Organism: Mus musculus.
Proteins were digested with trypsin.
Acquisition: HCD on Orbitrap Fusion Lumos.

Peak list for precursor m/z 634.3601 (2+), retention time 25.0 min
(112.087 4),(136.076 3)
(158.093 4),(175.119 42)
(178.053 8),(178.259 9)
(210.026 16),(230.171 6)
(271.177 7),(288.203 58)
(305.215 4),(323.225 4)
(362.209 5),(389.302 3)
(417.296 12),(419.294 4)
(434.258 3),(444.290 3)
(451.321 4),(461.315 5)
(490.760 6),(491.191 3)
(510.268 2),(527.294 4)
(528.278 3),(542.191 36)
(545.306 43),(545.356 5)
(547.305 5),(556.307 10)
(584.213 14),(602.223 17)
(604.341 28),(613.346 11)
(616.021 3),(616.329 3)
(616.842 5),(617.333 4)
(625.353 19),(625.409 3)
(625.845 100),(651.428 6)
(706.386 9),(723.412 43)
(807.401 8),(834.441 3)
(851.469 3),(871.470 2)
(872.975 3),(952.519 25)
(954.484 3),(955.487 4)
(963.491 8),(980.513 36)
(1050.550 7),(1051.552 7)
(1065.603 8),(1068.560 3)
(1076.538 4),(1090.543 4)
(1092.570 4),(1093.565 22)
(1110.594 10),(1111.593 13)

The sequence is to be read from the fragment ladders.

With m/z 634.3601 and charge 2+, the precursor has a neutral mass of 1266.706 Da.

Series: y; read from: C-terminus; start: water plus a proton (19.018):
y1 175.119: +156.101 = R
y2 288.203: +113.084 = L/I
y4 545.306: +257.103 = possibly A + W, or C(+57.02) + P, or E + Q (order not shown)
y6 807.401: +262.095 = possibly D + F, or M + M (order not shown)
From the last y ion to the intact peptide (MH+): 460.31 = R with the terminal +304.21

b series | from N-terminus | start H+ (1.007):
b1 461.315: +460.308 = R with the terminal +304.21
b3 723.412: +262.097 = possibly D + F, or M + M (order not shown)
b4 851.469: +128.057 = Q
b5 980.513: +129.044 = E
The last b ion falls 269.19 short of MH+ minus water, which corresponds to possibly L/I + R (order not shown)

These steps get as far as [TMTpro]-R(262.097 Da)QELR, leaving the gaps open. L = Leu or Ile.

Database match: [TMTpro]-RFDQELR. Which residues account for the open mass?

FD accounts for the 262.097 gap (calc. 262.095).
Whole peptide: calculated 1266.701 Da, measured 1266.706.

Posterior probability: 98%
Ions assigned: 112.087 -> imm R-NH3, 158.093 -> y1-NH3+, 175.119 -> y1+, 271.177 -> y2-NH3+, 288.203 -> y2+, 305.215 -> whole tag, 461.315 -> b1+, 490.760 -> b5++, 527.294 -> y4-H2O+, 528.278 -> y4-NH3+, 545.306 -> y4+, 547.305 -> b6++, 625.353 -> parent-H2O++, 625.845 -> parent-NH3++, 706.386 -> b3-NH3+, 723.412 -> b3+, 807.401 -> y6+, 834.441 -> b4-NH3+, 851.469 -> b4+, 952.519 -> a5+, 963.491 -> b5-NH3+, 980.513 -> b5+